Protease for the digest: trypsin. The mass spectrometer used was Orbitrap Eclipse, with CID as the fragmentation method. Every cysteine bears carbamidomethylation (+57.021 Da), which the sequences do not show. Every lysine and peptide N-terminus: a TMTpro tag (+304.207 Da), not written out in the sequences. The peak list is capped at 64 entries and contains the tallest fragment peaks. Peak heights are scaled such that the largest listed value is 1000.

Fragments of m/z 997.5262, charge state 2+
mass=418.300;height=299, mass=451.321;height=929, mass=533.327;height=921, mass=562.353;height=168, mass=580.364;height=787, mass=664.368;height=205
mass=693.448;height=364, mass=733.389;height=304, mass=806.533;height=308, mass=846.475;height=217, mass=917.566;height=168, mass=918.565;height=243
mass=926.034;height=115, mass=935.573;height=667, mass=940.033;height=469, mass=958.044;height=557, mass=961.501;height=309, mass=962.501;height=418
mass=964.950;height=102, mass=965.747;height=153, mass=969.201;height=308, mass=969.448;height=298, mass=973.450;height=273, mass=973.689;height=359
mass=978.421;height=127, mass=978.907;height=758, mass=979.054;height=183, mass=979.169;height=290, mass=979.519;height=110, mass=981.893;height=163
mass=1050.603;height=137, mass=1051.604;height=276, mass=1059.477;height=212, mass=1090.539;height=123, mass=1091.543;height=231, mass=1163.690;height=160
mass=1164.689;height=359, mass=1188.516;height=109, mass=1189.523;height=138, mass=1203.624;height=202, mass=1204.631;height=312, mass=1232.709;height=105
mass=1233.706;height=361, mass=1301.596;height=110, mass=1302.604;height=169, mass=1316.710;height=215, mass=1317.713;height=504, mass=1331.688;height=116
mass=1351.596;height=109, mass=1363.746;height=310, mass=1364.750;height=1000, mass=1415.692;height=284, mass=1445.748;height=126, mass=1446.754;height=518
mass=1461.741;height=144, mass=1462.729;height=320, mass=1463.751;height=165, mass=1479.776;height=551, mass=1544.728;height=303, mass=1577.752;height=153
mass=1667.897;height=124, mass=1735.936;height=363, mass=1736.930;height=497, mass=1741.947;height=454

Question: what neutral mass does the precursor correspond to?
Multiplying (m/z − 1.00728) by 2 gives a neutral mass of 1993.038 Da.

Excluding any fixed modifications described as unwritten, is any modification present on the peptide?
Yes, it bears phosphorylation on S4.

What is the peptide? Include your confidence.
IDMS[Phospho]LDELIEK
Probability: 99%

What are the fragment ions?
- y1, 451.321
- b2, 533.327
- y2, 580.364
- y5, 935.573
- y3, 693.448
- y9-H3PO4, 1363.746
- b6-H3PO4, 961.501
- y4, 806.533
- b4-H3PO4, 733.389
- b1, 418.300
- b5-H3PO4, 846.475
- b9-H3PO4, 1316.710
- b6, 1059.477
- b3, 664.368
- b8-H3PO4, 1203.624
- b8 iso1, 1302.604
- y2-H2O, 562.353
- y5-H2O, 917.566
- y7, 1163.690
- b7 iso1, 1189.523
- y6, 1050.603
- b10-H3PO4, 1445.748
- b7-H3PO4, 1090.539
- b8, 1301.596
- b7, 1188.516
- y8-H3PO4, 1232.709